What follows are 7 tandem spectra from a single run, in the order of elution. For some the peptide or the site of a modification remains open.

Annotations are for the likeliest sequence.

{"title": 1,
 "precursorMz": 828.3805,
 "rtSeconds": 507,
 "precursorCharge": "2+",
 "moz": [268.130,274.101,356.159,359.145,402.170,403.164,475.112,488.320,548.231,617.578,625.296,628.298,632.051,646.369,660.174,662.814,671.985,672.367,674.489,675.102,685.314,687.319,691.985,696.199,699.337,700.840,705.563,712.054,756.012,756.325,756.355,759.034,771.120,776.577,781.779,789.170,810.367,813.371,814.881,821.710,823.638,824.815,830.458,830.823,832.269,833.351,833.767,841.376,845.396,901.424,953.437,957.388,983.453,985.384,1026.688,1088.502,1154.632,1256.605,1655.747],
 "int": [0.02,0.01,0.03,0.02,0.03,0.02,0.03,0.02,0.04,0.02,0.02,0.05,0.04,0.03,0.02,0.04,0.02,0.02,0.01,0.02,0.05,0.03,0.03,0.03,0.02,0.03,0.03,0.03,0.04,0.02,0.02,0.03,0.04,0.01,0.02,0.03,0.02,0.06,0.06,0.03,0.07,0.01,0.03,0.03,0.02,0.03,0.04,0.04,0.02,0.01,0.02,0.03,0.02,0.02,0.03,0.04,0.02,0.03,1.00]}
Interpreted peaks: no assignments
Proposed peptide: no confident match

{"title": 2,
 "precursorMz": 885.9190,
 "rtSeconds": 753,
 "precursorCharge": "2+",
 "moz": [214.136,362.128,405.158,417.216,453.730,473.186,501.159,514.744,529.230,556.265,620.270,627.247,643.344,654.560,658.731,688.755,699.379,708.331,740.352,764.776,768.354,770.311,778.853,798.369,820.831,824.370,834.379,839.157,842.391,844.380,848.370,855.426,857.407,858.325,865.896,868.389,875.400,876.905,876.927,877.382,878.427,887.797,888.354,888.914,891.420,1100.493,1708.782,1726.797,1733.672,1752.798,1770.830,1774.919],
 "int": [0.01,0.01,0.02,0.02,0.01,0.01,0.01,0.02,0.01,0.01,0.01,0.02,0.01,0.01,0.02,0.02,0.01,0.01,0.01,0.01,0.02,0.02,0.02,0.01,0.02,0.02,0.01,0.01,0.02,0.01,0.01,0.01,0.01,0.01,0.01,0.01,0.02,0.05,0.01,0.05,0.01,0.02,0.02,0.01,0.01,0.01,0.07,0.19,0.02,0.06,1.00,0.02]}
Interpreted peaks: no assignments
Proposed peptide: unidentified

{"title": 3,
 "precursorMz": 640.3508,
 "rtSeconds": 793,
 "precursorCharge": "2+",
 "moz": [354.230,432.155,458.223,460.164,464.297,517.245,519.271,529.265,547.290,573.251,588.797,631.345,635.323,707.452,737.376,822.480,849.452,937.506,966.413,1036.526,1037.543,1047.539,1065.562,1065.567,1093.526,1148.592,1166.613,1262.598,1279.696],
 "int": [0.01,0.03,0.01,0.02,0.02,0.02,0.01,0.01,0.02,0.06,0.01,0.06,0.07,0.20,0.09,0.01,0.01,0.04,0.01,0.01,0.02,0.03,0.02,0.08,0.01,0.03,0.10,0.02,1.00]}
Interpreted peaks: no assignments
Proposed peptide: not identified

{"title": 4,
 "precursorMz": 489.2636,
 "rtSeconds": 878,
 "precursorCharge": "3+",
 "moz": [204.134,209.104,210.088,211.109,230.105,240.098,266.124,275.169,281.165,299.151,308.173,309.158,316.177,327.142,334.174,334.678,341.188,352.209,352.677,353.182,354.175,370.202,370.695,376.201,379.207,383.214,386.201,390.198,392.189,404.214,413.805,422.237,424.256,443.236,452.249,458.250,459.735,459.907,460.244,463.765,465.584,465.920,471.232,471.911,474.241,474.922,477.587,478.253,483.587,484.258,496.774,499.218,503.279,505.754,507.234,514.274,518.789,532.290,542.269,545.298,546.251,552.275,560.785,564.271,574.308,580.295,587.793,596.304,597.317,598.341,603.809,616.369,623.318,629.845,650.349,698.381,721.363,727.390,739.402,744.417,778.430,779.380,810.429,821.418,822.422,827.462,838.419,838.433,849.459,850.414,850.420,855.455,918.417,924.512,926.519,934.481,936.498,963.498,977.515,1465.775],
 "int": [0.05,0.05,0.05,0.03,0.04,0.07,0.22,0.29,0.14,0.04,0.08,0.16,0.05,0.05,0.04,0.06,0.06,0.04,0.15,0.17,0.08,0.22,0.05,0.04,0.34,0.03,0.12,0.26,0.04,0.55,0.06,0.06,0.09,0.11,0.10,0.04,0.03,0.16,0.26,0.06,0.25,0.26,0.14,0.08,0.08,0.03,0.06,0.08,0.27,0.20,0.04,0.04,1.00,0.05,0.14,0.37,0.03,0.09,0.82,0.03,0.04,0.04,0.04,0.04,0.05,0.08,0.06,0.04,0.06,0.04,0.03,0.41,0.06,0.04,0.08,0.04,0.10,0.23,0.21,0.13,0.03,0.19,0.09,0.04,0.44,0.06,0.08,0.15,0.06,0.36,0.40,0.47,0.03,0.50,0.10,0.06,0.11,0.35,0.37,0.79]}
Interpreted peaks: no assignments
Proposed peptide: unidentified

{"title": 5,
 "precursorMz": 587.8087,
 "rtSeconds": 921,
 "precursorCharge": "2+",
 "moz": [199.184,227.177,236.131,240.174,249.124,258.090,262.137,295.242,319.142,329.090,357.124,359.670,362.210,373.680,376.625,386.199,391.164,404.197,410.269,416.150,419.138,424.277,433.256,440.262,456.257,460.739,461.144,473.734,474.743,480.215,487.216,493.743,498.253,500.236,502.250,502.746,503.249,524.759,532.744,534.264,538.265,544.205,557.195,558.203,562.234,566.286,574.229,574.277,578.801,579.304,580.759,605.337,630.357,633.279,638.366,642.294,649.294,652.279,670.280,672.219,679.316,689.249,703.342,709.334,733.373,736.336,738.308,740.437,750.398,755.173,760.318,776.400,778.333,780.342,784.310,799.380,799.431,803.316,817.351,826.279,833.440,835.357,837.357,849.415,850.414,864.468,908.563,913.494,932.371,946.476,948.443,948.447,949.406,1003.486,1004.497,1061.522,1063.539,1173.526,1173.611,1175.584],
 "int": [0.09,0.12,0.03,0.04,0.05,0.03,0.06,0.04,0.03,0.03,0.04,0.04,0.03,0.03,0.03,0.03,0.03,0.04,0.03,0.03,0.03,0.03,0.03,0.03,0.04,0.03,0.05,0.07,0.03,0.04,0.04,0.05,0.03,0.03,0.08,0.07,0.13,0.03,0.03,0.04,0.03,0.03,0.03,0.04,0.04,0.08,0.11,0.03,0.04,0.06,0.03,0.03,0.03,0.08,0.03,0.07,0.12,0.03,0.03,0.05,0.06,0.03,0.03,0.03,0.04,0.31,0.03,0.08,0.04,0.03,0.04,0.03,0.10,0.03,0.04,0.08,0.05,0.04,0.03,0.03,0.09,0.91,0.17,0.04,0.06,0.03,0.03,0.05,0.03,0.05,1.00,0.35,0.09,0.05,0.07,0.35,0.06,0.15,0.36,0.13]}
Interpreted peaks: no assignments
Proposed peptide: none found

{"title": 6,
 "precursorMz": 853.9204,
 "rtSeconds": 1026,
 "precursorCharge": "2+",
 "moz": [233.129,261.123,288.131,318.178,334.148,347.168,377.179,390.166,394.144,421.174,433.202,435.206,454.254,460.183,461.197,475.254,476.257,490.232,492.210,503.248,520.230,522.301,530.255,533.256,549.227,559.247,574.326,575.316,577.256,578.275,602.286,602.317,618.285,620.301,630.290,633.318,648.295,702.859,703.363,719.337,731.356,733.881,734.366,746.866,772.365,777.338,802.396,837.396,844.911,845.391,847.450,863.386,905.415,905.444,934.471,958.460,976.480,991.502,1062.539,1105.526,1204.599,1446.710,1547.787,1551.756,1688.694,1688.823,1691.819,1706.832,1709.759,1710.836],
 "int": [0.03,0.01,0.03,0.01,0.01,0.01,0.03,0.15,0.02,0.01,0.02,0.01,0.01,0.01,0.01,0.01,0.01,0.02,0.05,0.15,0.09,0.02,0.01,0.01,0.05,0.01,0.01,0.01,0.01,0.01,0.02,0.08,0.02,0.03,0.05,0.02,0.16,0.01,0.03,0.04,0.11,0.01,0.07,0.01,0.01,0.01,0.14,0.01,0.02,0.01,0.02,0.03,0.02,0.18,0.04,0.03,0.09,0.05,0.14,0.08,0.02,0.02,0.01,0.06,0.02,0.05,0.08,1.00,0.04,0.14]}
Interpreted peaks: no assignments
Proposed peptide: unknown

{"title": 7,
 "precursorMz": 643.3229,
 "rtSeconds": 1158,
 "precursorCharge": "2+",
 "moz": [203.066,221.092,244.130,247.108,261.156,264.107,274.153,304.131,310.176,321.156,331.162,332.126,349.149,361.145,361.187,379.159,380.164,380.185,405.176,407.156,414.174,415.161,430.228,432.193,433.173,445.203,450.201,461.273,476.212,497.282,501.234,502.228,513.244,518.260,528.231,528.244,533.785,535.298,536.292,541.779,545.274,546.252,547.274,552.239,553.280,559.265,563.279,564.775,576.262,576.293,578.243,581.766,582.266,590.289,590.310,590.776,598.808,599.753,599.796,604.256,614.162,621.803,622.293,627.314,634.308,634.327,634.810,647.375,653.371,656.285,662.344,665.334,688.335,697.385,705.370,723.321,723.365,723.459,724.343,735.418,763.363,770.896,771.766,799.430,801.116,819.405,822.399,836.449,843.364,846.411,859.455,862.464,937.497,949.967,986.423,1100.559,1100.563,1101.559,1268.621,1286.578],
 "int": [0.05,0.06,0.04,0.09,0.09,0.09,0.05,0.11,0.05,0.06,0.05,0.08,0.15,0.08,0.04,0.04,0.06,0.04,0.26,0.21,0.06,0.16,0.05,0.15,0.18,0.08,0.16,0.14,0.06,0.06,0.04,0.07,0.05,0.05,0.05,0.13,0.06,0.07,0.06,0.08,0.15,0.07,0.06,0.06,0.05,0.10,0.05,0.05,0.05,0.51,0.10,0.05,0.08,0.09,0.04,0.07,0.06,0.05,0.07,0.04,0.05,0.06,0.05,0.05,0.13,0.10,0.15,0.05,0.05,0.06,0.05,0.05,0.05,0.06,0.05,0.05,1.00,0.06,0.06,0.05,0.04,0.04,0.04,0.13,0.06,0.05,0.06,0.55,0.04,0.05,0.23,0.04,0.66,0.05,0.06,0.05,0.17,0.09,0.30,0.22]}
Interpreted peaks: no assignments
Proposed peptide: no reliable match

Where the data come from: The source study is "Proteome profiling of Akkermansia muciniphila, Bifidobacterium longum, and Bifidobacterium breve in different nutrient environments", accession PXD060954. The sample was prepared from Akkermansia muciniphila ATCC BAA-835. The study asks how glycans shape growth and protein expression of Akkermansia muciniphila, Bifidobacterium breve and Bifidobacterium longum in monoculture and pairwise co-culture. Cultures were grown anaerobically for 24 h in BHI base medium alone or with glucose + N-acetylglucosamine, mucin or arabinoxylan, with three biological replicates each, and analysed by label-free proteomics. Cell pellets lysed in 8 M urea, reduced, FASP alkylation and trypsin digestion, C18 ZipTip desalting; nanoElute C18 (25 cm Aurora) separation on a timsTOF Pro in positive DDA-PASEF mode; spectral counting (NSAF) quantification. Sample conditions: strain: ATCC BAA-835; treatment: monoculture; medium: BHI base medium; material: cell pellet; time: 24 h. Protein cleavage by trypsin. Instrument used: timsTOF Pro.